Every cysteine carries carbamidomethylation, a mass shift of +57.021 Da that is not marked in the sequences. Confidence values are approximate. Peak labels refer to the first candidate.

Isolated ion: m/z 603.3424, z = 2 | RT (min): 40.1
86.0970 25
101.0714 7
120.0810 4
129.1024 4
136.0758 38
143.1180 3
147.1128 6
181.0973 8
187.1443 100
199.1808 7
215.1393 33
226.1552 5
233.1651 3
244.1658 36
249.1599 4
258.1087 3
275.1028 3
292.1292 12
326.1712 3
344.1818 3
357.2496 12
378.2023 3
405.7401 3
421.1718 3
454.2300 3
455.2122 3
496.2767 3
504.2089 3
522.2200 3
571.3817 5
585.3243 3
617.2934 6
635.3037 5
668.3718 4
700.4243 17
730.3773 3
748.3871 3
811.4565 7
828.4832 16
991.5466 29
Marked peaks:
187.1443 → a2
136.0758 → immonium Y
244.1658 → y2
215.1393 → b2
991.5466 → y8
86.0970 → immonium L/I
700.4243 → y6
828.4832 → y7
357.2496 → y3
292.1292 → int(YQ)
811.4565 → y7-NH3
101.0714 → immonium Q
147.1128 → y1
617.2934 → b5-H2O
571.3817 → y5
635.3037 → b5
226.1552 → y2-H2O
129.1024 → y1-H2O
496.2767 → y8++
421.1718 → int(YQE)
344.1818 → int(ETI)
522.2200 → int(YQET)
378.2023 → b3
326.1712 → int(ETI-H2O)
258.1087 → int(QE)
405.7401 → y7-H2O++
Candidates:
- TLYQETILPK, near certain
Mods: none
Elemental formula: C56H92N12O17
Monoisotopic mass: 1204.6703 Da
Explained intensity: 88%
Observed mass: 1204.670 Da

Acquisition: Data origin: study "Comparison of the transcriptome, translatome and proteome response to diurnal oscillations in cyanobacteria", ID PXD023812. Taxon: Synechocystis sp. PCC 6803 substr. GT-I. Cleaved with trypsin. Recorded with HCD fragmentation (instrument: Q Exactive HF).